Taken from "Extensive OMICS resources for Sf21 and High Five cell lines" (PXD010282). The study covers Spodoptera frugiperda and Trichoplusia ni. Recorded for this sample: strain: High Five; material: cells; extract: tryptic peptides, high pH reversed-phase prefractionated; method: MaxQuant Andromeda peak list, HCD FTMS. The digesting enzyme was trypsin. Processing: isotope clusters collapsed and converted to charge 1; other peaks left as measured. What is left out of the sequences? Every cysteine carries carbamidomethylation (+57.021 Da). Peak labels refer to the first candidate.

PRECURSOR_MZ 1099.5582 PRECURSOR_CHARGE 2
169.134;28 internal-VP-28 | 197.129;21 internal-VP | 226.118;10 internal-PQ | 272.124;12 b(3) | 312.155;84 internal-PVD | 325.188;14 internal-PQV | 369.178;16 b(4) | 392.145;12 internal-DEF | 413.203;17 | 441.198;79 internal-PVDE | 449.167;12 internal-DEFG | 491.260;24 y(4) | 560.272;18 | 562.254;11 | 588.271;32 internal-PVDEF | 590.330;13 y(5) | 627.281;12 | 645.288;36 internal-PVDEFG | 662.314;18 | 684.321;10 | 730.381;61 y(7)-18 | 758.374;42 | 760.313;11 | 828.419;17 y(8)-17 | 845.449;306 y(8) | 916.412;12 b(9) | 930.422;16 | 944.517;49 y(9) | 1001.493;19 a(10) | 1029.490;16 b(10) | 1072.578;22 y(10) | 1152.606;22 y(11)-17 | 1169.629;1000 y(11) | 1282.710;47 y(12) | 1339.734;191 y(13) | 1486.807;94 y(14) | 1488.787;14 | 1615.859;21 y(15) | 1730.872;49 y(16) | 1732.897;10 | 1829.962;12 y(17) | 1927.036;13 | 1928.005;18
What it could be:
  DGVPVDEFGLPQVPSAVQTSR (firm)
Modifications: none; Monoisotopic mass: 2197.1015 Da; Error: +0.2 ppm; Explained intensity: 92%; Protein match: Charged multivesicular body protein 5 (LOC113500418, A0A7E5W941); Species: Trichoplusia ni